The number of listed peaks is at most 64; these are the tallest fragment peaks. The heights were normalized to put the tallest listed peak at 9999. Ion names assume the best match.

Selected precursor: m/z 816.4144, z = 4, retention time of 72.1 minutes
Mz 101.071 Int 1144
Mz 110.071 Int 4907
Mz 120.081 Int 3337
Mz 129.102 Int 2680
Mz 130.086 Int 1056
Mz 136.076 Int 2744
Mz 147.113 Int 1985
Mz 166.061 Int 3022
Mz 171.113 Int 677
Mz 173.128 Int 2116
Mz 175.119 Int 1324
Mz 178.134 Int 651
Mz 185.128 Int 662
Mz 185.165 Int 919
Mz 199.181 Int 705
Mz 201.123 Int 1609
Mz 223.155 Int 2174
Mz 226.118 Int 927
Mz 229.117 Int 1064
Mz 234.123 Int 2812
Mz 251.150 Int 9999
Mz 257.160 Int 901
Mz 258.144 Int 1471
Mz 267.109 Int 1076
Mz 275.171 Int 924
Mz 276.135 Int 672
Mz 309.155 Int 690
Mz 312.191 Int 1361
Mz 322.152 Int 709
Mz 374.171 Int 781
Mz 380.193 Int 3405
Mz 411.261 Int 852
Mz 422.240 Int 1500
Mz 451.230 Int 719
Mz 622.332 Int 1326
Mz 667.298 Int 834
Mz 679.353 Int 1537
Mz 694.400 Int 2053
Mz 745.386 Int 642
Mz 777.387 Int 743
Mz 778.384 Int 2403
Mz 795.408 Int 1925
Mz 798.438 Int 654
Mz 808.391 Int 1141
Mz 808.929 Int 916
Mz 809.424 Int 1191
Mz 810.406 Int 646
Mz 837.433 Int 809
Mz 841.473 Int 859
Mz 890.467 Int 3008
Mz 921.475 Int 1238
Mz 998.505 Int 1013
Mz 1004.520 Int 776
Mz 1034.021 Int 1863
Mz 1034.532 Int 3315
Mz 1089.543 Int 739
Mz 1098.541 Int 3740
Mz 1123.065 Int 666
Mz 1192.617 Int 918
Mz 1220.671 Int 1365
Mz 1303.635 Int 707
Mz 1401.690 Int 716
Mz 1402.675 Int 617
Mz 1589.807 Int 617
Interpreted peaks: y1+ +R (175.119); y6+ (694.400); y7+ +F (841.473); y8+ +Y (1004.520); y10+ +ST (1192.617); y14+ (1589.807); y14++ (795.408); b3+ +SPH (322.152); b8+ (777.387); b16++ (837.433); b8-H2O++ (380.193); int SILP (411.261); Imm-Q (101.071); Imm-H (110.071); Imm-F (120.081); Imm-Y (136.076)
Suggested sequence: SPHPSSALHFPTTSILPQTASTYFPHTAIR - high, 90%
Calculated monoisotopic mass: 3261.6571 Da; Share of listed intensity explained: 27%; Bond coverage: 8 of 29

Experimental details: The sample was obtained from Homo sapiens. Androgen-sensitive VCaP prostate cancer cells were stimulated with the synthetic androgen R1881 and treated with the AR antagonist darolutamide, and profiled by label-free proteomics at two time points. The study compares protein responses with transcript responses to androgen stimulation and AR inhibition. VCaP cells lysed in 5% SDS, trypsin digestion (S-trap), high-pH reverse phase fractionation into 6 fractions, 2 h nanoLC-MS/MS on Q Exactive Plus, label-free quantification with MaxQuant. The sample: strain: VCaP; material: prostate cancer cell line. The sample was digested using trypsin. Data were collected with HCD fragmentation on Q Exactive Plus.